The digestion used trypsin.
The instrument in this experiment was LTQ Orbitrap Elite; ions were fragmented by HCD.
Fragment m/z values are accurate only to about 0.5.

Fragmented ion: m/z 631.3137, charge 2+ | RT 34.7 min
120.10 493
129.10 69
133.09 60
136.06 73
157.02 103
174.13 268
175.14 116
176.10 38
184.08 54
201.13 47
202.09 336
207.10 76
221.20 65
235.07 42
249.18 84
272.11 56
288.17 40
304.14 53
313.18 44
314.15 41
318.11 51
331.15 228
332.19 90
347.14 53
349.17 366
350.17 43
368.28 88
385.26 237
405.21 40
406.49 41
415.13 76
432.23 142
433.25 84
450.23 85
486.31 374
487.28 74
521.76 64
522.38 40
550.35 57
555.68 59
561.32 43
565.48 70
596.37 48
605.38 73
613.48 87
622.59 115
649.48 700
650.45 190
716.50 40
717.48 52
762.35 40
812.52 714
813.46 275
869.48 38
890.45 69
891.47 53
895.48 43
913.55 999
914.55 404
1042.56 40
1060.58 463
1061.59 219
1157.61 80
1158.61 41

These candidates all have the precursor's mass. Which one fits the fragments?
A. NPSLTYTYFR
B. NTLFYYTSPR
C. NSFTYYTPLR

C fits best. The b and y ion matches total 1 for A, 2 for B and 13 for C.

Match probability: 0.99
Peak labels:
175.14  y1
288.17  y2
385.26  y3
486.31  y4
649.48  y5
812.52  y6
913.55  y7
1060.58  y8
202.09  b2
349.17  b3
450.23  b4
613.48  b5
368.28  y3-NH3
895.48  y7-H2O
1042.56  y8-H2O
184.08  b2-H2O
331.15  b3-H2O
432.23  b4-H2O
596.37  b5-NH3
174.13  a2
622.59  precursor-H2O²⁺
120.10  imm(F)
136.06  imm(Y)
350.17  b3+i
487.28  y4+i
650.45  y5+i
813.46  y6+i
914.55  y7+i
1061.59  y8+i